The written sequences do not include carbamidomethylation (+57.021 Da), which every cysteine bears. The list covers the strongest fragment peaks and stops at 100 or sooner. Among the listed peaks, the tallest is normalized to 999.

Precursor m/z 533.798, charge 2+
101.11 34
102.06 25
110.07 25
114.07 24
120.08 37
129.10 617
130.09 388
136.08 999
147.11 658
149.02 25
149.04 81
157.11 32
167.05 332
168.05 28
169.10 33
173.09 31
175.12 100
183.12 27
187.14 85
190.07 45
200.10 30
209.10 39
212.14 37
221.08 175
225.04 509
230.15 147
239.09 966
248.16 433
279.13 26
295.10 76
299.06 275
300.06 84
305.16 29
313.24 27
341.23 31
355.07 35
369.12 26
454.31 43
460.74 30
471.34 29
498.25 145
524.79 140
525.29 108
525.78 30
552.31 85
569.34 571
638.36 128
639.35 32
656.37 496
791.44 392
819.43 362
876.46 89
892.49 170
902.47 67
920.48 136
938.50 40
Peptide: RAILDSYTK, 99%
Formula: C47H79N13O15 | Theoretical neutral mass: 1065.5819 Da | Cleavages seen: 6 of 8 | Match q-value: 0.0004 | Neutral mass: 1065.581 Da | Order taken from the database: R1-I3
Assigned peaks: imm K (101.11) | y1-H2O (129.10) | y1-NH3 (130.09) | imm Y (136.08) | y1 (147.11) | y2-H2O (230.15) | y2 (248.16) | a3 (313.24) | b3 (341.23) | b4 (454.31) | b8^2 (460.74) | y4 (498.25) | precursor-H2O^2 (524.79) | precursor-NH3^2 (525.29) | b5-NH3 (552.31) | b5 (569.34) | b6-H2O (638.36) | b6 (656.37) | a7 (791.44) | b7 (819.43) | a8 (892.49) | b8-H2O (902.47) | b8 (920.48)

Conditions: The sample: organism: Mycobacterium smegmatis; material: cell lysate immunoprecipitate; treatment: anti-FLAG pull-down; time: 12 h growth. Proteins were digested with trypsin. Run on orbitrap, fragmented with HCD.